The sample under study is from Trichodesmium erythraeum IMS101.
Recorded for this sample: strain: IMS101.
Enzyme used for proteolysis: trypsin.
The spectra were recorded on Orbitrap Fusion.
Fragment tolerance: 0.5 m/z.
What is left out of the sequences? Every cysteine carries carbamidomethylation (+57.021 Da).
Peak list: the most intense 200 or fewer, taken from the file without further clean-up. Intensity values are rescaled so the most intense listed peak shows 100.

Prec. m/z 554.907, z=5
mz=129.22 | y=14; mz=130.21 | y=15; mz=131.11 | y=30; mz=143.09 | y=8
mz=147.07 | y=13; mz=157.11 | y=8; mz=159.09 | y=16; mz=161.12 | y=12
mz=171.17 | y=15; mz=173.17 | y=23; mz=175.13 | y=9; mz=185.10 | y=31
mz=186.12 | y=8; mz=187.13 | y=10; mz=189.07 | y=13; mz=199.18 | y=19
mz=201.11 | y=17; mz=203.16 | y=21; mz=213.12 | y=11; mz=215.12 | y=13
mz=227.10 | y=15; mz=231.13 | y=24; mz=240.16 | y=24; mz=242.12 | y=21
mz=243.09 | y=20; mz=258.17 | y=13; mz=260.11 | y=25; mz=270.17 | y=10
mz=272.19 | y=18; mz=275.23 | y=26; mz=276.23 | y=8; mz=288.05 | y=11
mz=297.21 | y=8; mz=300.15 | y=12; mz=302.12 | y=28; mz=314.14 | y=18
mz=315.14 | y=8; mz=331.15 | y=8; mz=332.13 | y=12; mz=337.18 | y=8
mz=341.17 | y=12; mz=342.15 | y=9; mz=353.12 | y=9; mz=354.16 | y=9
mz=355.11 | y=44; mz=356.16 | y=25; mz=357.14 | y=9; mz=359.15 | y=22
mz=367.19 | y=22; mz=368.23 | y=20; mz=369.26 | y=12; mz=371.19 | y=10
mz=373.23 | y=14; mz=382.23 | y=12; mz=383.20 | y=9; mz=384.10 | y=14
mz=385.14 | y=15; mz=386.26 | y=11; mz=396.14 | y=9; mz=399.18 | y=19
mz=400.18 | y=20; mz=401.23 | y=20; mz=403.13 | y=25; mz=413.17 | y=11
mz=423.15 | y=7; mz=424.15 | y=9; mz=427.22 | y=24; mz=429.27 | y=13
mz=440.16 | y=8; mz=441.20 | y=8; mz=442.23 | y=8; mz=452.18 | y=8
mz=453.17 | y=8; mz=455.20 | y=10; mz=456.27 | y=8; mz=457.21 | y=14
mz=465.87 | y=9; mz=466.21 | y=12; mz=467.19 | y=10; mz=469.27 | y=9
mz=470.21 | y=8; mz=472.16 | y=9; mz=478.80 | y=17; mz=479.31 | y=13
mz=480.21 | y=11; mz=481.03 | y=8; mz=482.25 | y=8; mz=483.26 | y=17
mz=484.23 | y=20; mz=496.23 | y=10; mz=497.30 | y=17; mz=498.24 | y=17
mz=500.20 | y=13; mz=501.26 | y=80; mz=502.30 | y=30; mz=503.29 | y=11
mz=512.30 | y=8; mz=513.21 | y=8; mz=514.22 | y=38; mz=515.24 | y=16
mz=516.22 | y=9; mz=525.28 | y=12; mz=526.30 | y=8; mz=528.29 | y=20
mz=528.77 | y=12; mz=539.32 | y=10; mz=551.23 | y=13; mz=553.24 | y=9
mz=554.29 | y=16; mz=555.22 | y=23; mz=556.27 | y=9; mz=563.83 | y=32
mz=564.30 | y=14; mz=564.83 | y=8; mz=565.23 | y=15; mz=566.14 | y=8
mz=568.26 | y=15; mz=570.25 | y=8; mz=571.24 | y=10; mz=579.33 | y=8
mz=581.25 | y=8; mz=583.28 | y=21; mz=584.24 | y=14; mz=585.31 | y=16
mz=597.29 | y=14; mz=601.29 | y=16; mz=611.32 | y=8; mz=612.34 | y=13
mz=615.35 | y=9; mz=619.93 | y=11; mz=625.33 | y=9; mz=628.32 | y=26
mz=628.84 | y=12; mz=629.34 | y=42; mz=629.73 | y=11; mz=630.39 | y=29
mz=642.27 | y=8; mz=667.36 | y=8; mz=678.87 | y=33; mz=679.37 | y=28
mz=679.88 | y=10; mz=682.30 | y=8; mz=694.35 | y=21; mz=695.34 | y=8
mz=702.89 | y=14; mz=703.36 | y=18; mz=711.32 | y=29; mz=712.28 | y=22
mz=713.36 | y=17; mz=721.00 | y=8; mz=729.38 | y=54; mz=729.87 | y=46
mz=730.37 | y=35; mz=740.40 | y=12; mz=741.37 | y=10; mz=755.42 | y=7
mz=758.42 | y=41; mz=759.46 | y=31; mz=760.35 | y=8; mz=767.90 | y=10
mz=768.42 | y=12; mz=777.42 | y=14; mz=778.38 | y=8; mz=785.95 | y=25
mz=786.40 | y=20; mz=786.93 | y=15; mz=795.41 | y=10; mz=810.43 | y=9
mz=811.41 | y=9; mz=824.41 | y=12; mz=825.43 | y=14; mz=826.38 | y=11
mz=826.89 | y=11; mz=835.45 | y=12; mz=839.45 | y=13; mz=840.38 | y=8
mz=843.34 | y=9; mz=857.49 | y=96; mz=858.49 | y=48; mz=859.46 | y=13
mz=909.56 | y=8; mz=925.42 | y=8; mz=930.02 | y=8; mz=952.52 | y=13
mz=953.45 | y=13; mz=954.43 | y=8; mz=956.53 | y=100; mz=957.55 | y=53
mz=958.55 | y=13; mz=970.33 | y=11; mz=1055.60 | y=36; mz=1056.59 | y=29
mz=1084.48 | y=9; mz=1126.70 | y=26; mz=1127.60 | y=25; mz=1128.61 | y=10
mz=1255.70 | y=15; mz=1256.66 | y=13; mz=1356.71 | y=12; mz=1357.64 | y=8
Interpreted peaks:
147.07 y1
275.23 y2
501.26 y4
629.34 y5
758.42 y6
857.49 y7
956.53 y8
1055.60 y9
563.83 y10++
1255.70 y11
1356.71 y12
678.87 y12++
729.87 y13++
785.95 y14++
835.45 y15++
930.02 y17++
159.09 b2
272.19 b3
400.18 b4
514.22 b5
585.31 b6
642.27 b7
483.26 y4-H2O
611.32 y5-H2O
612.34 y5-NH3
740.40 y6-H2O
839.45 y7-H2O
496.23 b5-H2O
568.26 b6-NH3
711.32 b8-H2O
824.41 b9-H2O
953.45 b11-NH3
131.11 a2
1126.70 y10 or b23-H2O++
502.30 y4 iso1
515.24 b5 iso1
840.38 y7-H2O iso1
954.43 b11-NH3 iso1
1056.59 y9 iso1
1256.66 y11 iso1
1357.64 y12 iso1
ID: SALQNAGSIAGMVLTTEAVVVEKPEKK - firm, 99%
Modifications: none
Share of listed intensity explained: 31%
Backbone bonds with an ion: 21 of 26
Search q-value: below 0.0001
Taxon: Trichodesmium erythraeum
Order taken from the database: S1-A2, S8-A10, G11-M12, P24-E25